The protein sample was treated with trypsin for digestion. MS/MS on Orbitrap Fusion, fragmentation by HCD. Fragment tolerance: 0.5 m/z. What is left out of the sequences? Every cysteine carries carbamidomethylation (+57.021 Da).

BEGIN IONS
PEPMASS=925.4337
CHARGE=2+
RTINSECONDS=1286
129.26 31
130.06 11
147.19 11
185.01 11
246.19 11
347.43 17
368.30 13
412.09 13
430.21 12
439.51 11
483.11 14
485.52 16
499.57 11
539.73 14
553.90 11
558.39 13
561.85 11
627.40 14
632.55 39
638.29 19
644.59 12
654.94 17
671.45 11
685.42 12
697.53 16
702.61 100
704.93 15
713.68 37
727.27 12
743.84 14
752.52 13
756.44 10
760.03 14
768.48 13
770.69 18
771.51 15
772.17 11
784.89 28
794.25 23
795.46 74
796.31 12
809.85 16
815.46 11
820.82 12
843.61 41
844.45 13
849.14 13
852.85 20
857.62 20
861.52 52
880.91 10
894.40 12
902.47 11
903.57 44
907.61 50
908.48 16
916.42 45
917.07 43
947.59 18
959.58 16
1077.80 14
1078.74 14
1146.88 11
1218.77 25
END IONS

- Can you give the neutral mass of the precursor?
  1848.853 Da, calculated as (m/z − 1.00728) × 2.

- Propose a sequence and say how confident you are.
  MEADEQSRPSSPSTTVK 0.99

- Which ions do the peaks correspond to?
  129.26: y(1)-H2O; 147.19: y(1); 347.43: y(3); 558.39: b(5)-H2O; 632.55: y(6); 638.29: y(12)^2; 702.61: y(13)^2; 760.03: y(14)^2; 795.46: y(15)^2; 903.57: y(9); 916.42: precursor-H2O^2; 947.59: b(8); 1146.88: y(11); 1218.77: b(11)

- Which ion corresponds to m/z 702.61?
  m/z 702.61, ion y(13)^2, the last 13 residues (EQSRPSSPSTTVK), charge 2+.

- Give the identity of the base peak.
  The ion observed at m/z 702.61 is y(13)^2. It represents the last 13 residues (EQSRPSSPSTTVK), charge 2+.

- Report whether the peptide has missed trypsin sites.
  No, none.